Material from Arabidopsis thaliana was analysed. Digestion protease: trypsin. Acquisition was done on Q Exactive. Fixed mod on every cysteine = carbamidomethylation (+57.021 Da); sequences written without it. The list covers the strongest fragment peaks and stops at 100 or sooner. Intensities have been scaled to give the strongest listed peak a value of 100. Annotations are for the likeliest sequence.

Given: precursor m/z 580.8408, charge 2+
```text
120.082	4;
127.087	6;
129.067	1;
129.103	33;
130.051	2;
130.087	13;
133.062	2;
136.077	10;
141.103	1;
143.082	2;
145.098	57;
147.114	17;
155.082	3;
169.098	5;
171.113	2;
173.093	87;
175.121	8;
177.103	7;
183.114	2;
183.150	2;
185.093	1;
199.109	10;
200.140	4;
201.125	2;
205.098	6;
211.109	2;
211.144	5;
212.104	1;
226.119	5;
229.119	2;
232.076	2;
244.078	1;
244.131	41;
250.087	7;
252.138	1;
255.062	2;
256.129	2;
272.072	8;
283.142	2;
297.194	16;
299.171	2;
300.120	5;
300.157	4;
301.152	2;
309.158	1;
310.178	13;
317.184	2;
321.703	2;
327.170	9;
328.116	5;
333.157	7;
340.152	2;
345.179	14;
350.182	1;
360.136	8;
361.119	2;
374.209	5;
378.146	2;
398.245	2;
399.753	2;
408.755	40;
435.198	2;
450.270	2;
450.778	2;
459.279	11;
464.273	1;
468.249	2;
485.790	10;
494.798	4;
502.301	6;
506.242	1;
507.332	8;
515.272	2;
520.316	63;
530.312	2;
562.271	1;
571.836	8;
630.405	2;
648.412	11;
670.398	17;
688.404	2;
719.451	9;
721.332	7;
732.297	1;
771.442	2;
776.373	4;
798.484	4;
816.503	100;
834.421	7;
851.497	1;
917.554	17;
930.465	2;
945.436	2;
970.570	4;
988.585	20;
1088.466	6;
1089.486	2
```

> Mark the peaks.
{"129.103": "y1-H2O", "130.087": "y1-NH3", "136.077": "Imm-Y", "141.103": "internal PA-CO", "143.082": "internal AA", "145.098": "a2", "147.114": "y1", "155.082": "b2-H2O", "169.098": "internal PA", "171.113": "internal TP-CO", "173.093": "b2", "183.150": "internal PL-CO", "199.109": "internal TP", "200.140": "internal AK", "211.144": "internal PL", "226.119": "b3-H2O", "244.131": "b3", "297.194": "internal PAK", "310.178": "y2", "317.184": "a4", "327.170": "b4-H2O", "345.179": "b4", "374.209": "internal PLY", "398.245": "internal TPAK", "408.755": "y7++", "450.270": "y8-H2O++", "459.279": "y8++", "485.790": "y9-H2O++", "494.798": "y9++", "507.332": "internal PAKPL", "520.316": "y4", "530.312": "y10++", "571.836": "precursor-H2O++", "648.412": "y5", "670.398": "internal PAKPLY", "719.451": "y6", "816.503": "y7", "851.497": "b9", "917.554": "y8", "970.570": "y9-H2O", "988.585": "y9"}

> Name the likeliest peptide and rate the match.
TAATPAKPLYK [0.99]

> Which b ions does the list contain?
b2, b3, b4 and b9.